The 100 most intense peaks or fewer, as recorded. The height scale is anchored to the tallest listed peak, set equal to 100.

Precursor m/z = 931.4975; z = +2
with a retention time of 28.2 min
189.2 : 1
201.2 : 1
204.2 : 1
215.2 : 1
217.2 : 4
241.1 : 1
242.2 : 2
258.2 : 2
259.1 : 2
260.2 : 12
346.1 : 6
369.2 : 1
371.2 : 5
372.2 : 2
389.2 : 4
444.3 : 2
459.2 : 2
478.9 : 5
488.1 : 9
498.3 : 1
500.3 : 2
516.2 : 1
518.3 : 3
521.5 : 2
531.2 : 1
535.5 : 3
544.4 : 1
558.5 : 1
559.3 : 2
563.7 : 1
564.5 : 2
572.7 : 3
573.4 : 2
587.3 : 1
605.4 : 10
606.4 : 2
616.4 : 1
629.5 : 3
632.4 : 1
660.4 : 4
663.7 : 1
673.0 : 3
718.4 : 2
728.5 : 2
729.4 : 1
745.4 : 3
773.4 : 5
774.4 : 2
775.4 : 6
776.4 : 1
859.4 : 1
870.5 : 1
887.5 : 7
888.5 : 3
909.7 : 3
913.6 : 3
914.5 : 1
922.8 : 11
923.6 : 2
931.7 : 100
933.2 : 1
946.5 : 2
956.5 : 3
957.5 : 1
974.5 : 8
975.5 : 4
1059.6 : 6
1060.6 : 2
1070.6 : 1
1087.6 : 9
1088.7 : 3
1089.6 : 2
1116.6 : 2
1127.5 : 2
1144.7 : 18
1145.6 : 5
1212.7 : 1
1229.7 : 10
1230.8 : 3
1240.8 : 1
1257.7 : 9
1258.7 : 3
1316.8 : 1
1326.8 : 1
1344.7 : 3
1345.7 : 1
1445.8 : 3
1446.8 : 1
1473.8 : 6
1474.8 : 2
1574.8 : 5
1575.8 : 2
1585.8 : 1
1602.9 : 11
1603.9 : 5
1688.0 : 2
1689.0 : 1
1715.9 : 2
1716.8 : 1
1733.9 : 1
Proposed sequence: RTTEATLNSLGISEELK (prob. 99%)
Mods: none
Elemental formula: C78H136N22O30
Share of listed intensity explained: 51%
Bond coverage: 13 of 16
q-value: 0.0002
Source protein: Tyrosine-protein kinase receptor UFO (Axl, Q00993)
What each peak is: 241.1 b2-NH3, 242.2 y2-H2O, 258.2 b2, 260.2 y2, 371.2 y3-H2O, 389.2 y3, 500.3 y4-H2O, 518.3 y4, 531.2 a5, 544.4 b10^2, 559.3 b5, 587.3 y5-H2O, 605.4 y5, 606.4 y5+i, 629.5 b12^2, 632.4 a6, 660.4 b6, 673.0 b13^2, 718.4 y6, 745.4 a7, 773.4 b7, 774.4 b7+i, 775.4 y7, 776.4 y7+i, 859.4 a8, 887.5 b8, 888.5 y8, 922.8 prec-H2O^2, 946.5 a9, 956.5 b9-H2O, 974.5 b9, 1070.6 b10-NH3, 1087.6 b10, 1088.7 b10+i, 1089.6 y10, 1116.6 a11, 1127.5 b11-NH3, 1144.7 b11, 1145.6 b11+i, 1240.8 b12-NH3, 1257.7 b12, 1258.7 b12+i, 1316.8 a13, 1326.8 b13-H2O, 1344.7 b13, 1345.7 b13+i, 1445.8 a14, 1473.8 b14, 1474.8 b14+i, 1574.8 a15, 1585.8 b15-NH3, 1602.9 b15, 1603.9 b15+i, 1715.9 b16, 1716.8 b16+i

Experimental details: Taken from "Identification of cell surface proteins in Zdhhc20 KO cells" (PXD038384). The sample was obtained from Mus musculus. Conditions of this sample: material: pancreatic cancer cells; genotype: wild type (parental); extract: cell surface biotinylation enrichment. The protease here was trypsin. Fragmentation: HCD; instrument: Orbitrap Fusion Lumos. Fragments were measured at unit resolution, so match them within 0.5 m/z.